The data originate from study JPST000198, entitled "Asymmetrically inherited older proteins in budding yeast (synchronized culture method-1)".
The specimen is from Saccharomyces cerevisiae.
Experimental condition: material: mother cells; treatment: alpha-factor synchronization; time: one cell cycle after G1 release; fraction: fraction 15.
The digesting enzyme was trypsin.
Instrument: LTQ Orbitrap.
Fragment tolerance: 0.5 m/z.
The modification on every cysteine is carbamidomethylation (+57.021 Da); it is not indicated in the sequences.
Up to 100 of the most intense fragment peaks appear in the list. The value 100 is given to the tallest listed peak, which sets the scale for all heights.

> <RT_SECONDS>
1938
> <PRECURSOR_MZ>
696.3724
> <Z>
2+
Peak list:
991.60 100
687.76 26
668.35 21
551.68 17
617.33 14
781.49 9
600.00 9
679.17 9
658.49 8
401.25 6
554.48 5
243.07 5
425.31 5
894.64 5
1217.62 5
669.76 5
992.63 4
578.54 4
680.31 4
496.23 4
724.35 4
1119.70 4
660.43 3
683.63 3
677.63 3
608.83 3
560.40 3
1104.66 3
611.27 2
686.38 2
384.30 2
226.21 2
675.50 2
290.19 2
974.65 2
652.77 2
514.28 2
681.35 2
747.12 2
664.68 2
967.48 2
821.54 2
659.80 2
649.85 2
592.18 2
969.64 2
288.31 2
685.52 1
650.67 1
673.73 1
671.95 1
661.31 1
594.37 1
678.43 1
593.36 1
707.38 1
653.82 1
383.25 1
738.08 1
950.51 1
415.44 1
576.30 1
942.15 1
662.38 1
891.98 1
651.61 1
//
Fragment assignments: 384.30: b4-NH3; 401.25: b4; 425.31: y3; 554.48: y4; 560.40: y9^2; 611.27: b6; 617.33: y10^2; 668.35: y5; 687.76: precursor-H2O^2; 724.35: b7; 781.49: y6; 894.64: y7; 974.65: y8-NH3; 991.60: y8; 992.63: y8 isotope; 1104.66: b10; 1119.70: y9; 1217.62: b11
Leading candidate: SANQPLINEHLR
Confidence in the match: 99%
Elemental formula: C59H98N20O19; Error: -1.1 ppm; Explained intensity: 63%; Cleavages seen: 10 of 11; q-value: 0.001; From protein: Chitin synthase regulator SKT5 (SKT5, P34226); Position in protein: 64-75